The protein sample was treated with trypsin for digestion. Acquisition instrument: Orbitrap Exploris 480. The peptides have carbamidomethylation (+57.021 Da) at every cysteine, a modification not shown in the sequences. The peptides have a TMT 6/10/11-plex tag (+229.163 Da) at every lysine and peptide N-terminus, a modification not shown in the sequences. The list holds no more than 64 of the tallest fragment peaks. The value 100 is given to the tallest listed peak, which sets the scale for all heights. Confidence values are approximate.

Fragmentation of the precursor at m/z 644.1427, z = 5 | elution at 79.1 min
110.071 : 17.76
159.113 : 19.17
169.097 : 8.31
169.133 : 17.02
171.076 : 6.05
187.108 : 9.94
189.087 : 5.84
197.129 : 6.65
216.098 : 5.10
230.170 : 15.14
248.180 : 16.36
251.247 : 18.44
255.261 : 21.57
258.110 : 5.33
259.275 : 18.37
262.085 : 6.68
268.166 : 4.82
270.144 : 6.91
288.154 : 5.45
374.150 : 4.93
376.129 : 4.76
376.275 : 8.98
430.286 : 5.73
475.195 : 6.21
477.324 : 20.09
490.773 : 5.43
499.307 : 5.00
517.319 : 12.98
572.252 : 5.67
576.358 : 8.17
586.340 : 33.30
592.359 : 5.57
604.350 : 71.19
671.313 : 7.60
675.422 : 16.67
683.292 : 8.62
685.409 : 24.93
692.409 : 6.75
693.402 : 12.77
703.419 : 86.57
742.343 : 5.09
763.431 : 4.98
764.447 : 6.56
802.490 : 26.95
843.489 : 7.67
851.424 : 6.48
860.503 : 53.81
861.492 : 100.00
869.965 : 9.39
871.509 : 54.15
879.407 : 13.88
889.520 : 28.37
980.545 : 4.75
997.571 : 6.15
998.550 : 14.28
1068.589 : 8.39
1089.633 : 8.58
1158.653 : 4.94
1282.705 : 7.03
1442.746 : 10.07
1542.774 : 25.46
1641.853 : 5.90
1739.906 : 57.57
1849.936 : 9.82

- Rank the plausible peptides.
  #1 SLSSVVSVTSSSQPVTCNVAHPATNTK [99%]

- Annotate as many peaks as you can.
  immonium H: 110.07
internal SV-CO: 159.11
internal PA: 169.10
internal PV-CO: 169.13
internal TS-H2O: 171.08
internal SV: 187.11
internal TS: 189.09
internal PV: 197.13
internal SQ: 216.10
cleaved tag: 230.17
internal TC: 262.09
internal PAT: 270.14
internal LSS: 288.15
internal CNV: 374.15
internal TCN: 376.13
y1: 376.28
b2: 430.29
internal VTCN: 475.20
y2: 477.32
y7-NH3^2+: 490.77
b3-H2O: 499.31
b3: 517.32
internal PVTCN: 572.25
a4: 576.36
b4-H2O: 586.34
b4: 604.35
internal PVTCNV: 671.31
a5: 675.42
b5-H2O: 685.41
y4: 692.41
b5: 703.42
b6: 802.49
y6: 860.50
y14^2+: 869.97
b7-H2O: 871.51
b7: 889.52
y7-NH3: 980.55
y7: 997.57
y8: 1068.59
b9: 1089.63
b10-H2O: 1158.65
y12: 1542.77
y13: 1641.85
y15-NH3: 1849.94